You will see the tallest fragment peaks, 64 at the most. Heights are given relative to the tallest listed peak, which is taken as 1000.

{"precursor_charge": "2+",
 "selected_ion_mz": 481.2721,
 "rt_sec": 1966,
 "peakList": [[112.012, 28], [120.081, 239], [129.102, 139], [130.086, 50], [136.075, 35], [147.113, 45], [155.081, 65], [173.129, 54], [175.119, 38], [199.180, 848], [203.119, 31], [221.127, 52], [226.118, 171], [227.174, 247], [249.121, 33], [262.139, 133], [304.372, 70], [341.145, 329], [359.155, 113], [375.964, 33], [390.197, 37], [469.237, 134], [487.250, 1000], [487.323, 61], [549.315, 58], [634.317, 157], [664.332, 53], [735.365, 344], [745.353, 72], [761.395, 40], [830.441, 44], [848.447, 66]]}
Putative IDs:
1. ILTFPGADK (high)
PTMs: none
Elemental formula: C45H72N10O13
Precursor mass error: +1.7 ppm
Share of listed intensity explained: 86%
Backbone bonds with an ion: 7 of 8
From protein: Uncharacterized protein (PCOR1329_LOCUS28931, A0ABN9SES7)
Precursor neutral mass: 960.530 Da
Order not fixed by the main ion series: G6-A7
Ions assigned:
y5 487.250
a2 199.180
y7 735.365
internal PGAD 341.145
b2 227.174
F immonium 120.081
internal PGA 226.118
y6 634.317
y1-18 129.102
y5-18 469.237
y2 262.139
y8 848.447
internal PG 155.081
internal TF-28 221.127
y1-17 130.086
y1 147.113
y8-18 830.441
y4 390.197
internal TF 249.121

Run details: Sample organism: Prorocentrum donghaiense. Protein digestion was performed with trypsin. The instrument in this experiment was Q Exactive HF; ions were fragmented by HCD.